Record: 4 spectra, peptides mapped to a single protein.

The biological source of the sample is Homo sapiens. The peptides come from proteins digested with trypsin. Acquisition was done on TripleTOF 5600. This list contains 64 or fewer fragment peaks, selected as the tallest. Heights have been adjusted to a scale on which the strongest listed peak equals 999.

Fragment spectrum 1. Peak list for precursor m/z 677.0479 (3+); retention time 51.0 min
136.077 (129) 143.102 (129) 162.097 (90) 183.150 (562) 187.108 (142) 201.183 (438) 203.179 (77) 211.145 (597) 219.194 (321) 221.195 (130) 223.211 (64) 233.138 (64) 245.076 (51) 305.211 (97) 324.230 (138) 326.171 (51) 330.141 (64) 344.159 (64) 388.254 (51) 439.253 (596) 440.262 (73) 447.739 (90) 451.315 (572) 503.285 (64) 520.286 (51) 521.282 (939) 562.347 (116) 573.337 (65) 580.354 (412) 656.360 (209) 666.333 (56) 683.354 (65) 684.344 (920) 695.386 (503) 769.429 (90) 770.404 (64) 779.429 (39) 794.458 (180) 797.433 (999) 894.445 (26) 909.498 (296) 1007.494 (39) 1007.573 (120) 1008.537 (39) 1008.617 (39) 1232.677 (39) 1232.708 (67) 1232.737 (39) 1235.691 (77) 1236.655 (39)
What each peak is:
y1 +K(itraq8)	451.32
y2 +E	580.35
y3 +D	695.39
y4 +V	794.46
y5 +D	909.50
y8 +PLL	1232.71
b2 +(itraq8)-TD	521.28
b3 +Y	684.34
b4 +I	797.43
b6 +PL	1007.57
b8 +LD	1235.69
y2-H2O	562.35
b2-H2O	503.29
b3-H2O	666.33
b4-H2O	779.43
a3	656.36
internal IP-CO	183.15
internal IP	211.15
internal DE	245.08
internal IPL	324.23
internal PLLD	439.25
Y immonium	136.08
whole tag	305.21
Sequence: (itraq8)-TDYIPLLDVDEK(itraq8) - near certain

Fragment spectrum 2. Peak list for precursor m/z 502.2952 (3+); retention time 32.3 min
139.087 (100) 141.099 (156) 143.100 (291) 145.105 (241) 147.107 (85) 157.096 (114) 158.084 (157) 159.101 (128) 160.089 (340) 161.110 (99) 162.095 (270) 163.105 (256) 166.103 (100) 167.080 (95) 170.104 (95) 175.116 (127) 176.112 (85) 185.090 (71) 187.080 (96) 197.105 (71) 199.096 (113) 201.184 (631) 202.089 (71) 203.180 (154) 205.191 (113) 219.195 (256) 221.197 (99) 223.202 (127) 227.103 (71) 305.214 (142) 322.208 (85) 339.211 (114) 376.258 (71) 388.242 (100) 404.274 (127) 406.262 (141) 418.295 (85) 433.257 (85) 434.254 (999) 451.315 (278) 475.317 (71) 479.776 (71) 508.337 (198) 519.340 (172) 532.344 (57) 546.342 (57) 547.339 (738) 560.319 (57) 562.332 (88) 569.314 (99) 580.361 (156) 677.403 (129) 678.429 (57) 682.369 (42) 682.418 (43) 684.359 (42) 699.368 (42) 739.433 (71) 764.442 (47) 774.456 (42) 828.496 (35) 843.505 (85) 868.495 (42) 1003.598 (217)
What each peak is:
y1 +K(itraq8)	451.32
y2 +E	580.36
y3 +P	677.40
y3^2	339.21
y4 +S	764.44
y6^2 +PP	479.78
b1 +(itraq8)-E	434.25
b2 +L	547.34
a1	406.26
a2	519.34
whole tag	305.21
Sequence: (itraq8)-ELPPSPEK(itraq8) - very likely

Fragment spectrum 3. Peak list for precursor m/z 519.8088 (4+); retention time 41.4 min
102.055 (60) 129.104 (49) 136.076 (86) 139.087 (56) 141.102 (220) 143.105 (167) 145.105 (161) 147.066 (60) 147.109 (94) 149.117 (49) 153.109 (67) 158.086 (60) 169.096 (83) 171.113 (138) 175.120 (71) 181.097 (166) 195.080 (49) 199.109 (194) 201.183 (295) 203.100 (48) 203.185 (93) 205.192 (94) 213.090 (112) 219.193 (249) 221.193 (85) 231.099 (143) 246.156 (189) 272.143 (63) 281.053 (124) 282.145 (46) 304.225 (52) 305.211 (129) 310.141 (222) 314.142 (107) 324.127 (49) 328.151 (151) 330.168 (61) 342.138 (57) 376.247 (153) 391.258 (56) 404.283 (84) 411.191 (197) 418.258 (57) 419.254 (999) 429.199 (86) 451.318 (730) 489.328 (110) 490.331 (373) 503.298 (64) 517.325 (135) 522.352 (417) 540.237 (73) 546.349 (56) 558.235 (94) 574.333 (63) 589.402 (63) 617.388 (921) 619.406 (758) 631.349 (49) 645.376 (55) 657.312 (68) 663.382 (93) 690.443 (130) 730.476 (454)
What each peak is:
y1 +K(itraq8)	451.32
y2 +A	522.35
y3 +P	619.41
y4 +A	690.44
b1 +(itraq8)-N	419.25
b3 +VV	617.39
b4 +L	730.48
a1	391.26
a2	490.33
a3	589.40
internal AP-CO	141.10
internal AP	169.10
internal VA	171.11
internal PT-H2O	181.10
internal PT	199.11
internal TE-CO	203.10
internal TE	231.10
internal PTE-H2O	310.14
internal PTE	328.15
internal TEV	330.17
internal PTET	429.20
internal PTETE	558.24
E immonium	102.06
whole tag	305.21
Sequence: (itraq8)-NVVLPTETEVAPAK(itraq8) - near certain

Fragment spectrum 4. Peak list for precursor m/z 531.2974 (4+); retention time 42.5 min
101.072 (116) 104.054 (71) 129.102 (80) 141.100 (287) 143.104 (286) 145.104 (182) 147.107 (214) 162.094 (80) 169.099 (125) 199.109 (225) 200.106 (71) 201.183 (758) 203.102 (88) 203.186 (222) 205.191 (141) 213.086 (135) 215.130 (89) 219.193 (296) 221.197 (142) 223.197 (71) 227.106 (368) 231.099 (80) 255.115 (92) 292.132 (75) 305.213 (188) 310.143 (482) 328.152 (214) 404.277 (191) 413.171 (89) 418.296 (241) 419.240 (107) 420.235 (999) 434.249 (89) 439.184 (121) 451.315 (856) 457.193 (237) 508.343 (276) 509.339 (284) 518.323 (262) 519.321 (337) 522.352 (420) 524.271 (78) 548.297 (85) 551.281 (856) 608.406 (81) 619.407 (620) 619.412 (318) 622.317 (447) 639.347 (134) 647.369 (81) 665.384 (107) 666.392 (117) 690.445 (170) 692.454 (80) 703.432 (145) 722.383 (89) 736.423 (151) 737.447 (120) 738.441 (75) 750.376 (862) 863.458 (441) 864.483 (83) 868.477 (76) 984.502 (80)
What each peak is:
y1 +K(itraq8)	451.32
y2 +A	522.35
y3 +P	619.41
y4 +A	690.45
b1 +(itraq8)-D	420.24
b2 +M	551.28
b3 +A	622.32
b4 +Q	750.38
b5 +L	863.46
a4	722.38
internal PET	328.15
internal PETE	457.19
Q immonium	101.07
M immonium	104.05
whole tag	305.21
Sequence: (itraq8)-DMAQLPETEIAPAK(itraq8) - near certain

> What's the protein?
Microtubule-associated protein 4 (MAP4, P27816).

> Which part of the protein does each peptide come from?
TDYIPLLDVDEK (45-56), NVVLPTETEVAPAK (333-346), DMAQLPETEIAPAK (477-490), ELPPSPEK (692-699).

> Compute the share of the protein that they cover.
4% of the sequence (48 out of 1152 residues).